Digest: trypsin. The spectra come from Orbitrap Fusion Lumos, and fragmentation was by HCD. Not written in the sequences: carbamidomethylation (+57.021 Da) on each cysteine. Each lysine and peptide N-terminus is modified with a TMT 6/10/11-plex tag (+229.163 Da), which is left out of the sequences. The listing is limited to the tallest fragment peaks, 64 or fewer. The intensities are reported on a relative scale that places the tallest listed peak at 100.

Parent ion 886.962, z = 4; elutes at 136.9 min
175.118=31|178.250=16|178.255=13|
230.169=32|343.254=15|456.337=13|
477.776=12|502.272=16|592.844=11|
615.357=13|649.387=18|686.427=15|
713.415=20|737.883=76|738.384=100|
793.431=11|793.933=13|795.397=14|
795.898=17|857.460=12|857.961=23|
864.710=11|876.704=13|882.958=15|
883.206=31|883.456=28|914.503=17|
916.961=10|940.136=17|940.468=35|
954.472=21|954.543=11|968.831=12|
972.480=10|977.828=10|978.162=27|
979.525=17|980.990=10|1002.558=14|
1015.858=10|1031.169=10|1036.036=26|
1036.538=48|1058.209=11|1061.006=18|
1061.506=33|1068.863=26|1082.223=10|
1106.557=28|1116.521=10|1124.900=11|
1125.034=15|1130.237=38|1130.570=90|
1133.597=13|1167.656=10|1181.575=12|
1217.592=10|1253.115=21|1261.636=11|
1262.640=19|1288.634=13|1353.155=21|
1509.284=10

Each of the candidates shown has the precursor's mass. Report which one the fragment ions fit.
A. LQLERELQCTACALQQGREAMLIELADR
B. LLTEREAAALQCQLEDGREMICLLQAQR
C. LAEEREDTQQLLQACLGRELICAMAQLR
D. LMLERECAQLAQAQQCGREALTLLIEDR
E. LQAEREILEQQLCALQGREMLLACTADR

B = LLTEREAAALQCQLEDGREMICLLQAQR.

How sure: 99%
What each peak is: y1+ 175.118; y4+ 502.272; y5+ 615.357; y10+ 1261.636; y12++ 737.883; y13++ 795.397; b1+ 343.254; b2+ 456.337; b4+ 686.427; b9++ 592.844; b10++ 649.387; b11++ 713.415; b12++ 793.431; b13++ 857.460; b16++ 1036.036; b6-NH3+ 954.543; b6-NH3++ 477.776; b9-NH3+ 1167.656; b18-H2O++ 1133.597; cleaved tag 230.169; y12++ isotope 738.384; b12++ isotope 793.933; y13++ isotope 795.898; b13++ isotope 857.961; b16++ isotope 1036.538